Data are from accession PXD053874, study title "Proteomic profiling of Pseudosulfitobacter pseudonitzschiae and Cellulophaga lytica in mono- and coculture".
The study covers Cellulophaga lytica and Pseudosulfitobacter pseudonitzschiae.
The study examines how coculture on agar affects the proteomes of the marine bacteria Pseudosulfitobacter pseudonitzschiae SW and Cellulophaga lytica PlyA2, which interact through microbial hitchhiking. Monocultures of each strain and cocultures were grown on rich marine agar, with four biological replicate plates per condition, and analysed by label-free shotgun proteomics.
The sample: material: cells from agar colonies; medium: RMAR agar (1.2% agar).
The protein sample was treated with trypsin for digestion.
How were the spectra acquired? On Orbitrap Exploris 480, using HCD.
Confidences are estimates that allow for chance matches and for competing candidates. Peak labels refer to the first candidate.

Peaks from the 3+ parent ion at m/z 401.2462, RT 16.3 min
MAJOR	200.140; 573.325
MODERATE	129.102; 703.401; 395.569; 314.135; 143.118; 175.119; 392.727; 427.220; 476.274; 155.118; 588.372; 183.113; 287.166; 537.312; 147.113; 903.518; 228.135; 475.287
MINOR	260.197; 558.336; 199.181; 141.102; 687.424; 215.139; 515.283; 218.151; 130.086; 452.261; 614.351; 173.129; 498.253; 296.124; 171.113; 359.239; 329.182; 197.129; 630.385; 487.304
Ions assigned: 147.113 [y1] | 218.151 [y2] | 475.287 [y4] | 588.372 [y5] | 903.518 [y8] | 452.261 [y8²⁺] | 537.312 [y10²⁺] | 515.283 [b5] | 614.351 [b6] | 129.102 [y1-H2O] | 130.086 [y1-NH3] | 200.140 [y2-H2O] | 329.182 [y3-H2O] | 141.102 [b3-H2O²⁺] | 498.253 [b5-NH3] | 395.569 [p-NH3³⁺]
What it could be:
- KGISEVLKEAK: 0.99
Chemical formula: C53H96N14O17
Error: +7.5 ppm
Cleavages seen: 7 of 10
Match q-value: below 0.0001
From protein: Large ribosomal subunit protein bL28 (rpmB, F0R9J4)
Residues: 62-72
Organism: Cellulophaga lytica